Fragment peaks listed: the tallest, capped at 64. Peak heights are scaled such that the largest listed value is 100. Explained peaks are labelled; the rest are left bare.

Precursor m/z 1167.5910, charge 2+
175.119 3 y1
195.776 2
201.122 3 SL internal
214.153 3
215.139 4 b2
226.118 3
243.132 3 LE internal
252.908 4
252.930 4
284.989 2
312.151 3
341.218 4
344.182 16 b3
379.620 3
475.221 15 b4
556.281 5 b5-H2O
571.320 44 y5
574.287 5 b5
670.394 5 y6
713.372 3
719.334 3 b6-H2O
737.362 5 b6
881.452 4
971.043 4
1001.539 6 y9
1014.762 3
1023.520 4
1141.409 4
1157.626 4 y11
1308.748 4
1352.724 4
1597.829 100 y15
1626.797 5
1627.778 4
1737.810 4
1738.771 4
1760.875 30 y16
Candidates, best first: {"TLEMVYPVDEGVMSLVPALDR": "confident, 99%"}
Mods: none
Molecular formula: C103H168N24O33S2
Calculated mass: 2333.1647 Da
Backbone bonds with an ion: 10 of 20
Organism: Nematostella vectensis
Precursor neutral mass: 2333.167 Da

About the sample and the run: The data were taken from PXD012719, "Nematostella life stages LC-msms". Sampled organism(s): Nematostella vectensis. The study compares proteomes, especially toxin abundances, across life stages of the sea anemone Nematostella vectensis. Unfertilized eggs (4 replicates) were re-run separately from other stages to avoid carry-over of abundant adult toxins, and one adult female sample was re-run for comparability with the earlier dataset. The peptides come from proteins digested with trypsin. Spectra from Q Exactive. These are deconvoluted peaks, so an ion of higher charge, the precursor included, can appear at its 1+ m/z.